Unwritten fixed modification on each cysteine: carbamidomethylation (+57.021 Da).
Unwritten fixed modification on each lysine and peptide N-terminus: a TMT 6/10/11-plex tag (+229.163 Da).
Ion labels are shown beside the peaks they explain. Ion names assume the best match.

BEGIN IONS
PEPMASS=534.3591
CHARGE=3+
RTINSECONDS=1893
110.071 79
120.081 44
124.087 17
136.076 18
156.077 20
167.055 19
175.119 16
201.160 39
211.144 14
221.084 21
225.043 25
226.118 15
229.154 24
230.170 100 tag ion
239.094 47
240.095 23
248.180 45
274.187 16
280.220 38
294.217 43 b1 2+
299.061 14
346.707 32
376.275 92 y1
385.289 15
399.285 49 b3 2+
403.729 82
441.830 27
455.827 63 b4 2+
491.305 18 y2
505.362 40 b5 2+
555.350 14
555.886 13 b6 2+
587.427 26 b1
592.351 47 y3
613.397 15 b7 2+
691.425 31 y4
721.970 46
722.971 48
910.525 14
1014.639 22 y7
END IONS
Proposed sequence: KPLIVTDK
Reliability: very high, 99%
Error: +1.4 ppm | Share of listed intensity explained: 41% | Residues the ladder does not order: P2-L3

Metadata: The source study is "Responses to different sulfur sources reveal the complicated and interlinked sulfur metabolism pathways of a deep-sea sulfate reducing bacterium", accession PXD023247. The sample was prepared from Oceanidesulfovibrio marinus. Sample conditions: run type: fraction series; strain: CS1; material: cells. Digested with trypsin. The instrument in this experiment was Q Exactive Plus; ions were fragmented by HCD.